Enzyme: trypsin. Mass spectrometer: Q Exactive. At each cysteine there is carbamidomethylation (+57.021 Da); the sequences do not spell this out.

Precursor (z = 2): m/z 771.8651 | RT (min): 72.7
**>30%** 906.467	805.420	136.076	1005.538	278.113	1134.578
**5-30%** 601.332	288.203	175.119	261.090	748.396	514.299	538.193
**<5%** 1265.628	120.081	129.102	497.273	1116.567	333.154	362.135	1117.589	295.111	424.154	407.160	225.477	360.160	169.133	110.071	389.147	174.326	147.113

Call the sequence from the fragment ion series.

For precursor m/z 771.8651 and charge 2+: neutral mass 1541.716 Da.

Here is the y series, read from the C-terminus and starting from water plus a proton (19.018):
y1 175.119: +156.101 = R
y2 288.203: +113.084 = L/I
y4 514.299: +226.096 = a gap (could be E + P, in either order)
y5 601.332: +87.033 = S
y6 748.396: +147.064 = F
y7 805.420: +57.024 = G
y8 906.467: +101.047 = T
y9 1005.538: +99.071 = V
y10 1134.578: +129.040 = E
y11 1265.628: +131.050 = M
How far from the last y ion to MH+? 277.09 = a gap (could be N + Y, in either order)

b ions in order from the N-terminus, measured from a proton (1.007):
b 278.113: +277.106 = a gap (could be N + Y, in either order)
b 538.193: +260.080 = a gap (could be E + M, in either order)

So far the sequence reads [gap 277.106]MEVTGFS[gap 226.096]LR, with masses in place of the unread parts. Any L could be I.

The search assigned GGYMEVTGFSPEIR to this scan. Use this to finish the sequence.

The gap of 277.106 is GGY, calculated 277.106.
The gap of 226.096 is PE, calculated 226.095.
The whole peptide comes to 1541.718 Da, against 1541.716 measured.

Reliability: 99%
Interpreted peaks:
  175.119 y1
  288.203 y2
  514.299 y4
  601.332 y5
  748.396 y6
  805.420 y7
  906.467 y8
  1005.538 y9
  1134.578 y10
  1265.628 y11
  278.113 b3
  538.193 b5
  497.273 y4-NH3
  1116.567 y10-H2O
  261.090 int(ME)
  295.111 int(YM)
  360.160 int(MEV)
  424.154 int(YME)
  120.081 immonium F
  136.076 immonium Y